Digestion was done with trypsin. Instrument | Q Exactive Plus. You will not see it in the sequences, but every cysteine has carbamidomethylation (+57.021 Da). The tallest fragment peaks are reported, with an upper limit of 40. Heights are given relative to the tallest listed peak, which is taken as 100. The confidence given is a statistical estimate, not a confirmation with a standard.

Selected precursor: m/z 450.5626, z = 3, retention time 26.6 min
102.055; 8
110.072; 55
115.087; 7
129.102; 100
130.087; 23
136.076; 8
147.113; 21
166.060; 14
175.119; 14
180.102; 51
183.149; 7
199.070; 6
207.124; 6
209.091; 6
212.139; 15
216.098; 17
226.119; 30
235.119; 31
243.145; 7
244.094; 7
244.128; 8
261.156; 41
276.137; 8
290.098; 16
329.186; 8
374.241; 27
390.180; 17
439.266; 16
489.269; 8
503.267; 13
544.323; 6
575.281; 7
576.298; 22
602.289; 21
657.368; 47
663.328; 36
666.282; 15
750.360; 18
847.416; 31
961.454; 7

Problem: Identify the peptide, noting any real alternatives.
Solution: LM[Oxidation]KNPSSSDINK [confident]

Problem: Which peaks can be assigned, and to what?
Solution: 129.102 y1-18; 261.156 y2; 663.328 y6; 847.416 y8; 374.241 y3; 130.087 y1-17; 576.298 y5; 147.113 y1; 602.289 b11(2+); 750.360 y7; 390.180 internal-M[Oxidation]KN; 439.266 b4-64; 290.098 internal-SSD; 503.267 b4; 489.269 y4; 244.128 y2-17; 243.145 y2-18; 961.454 y9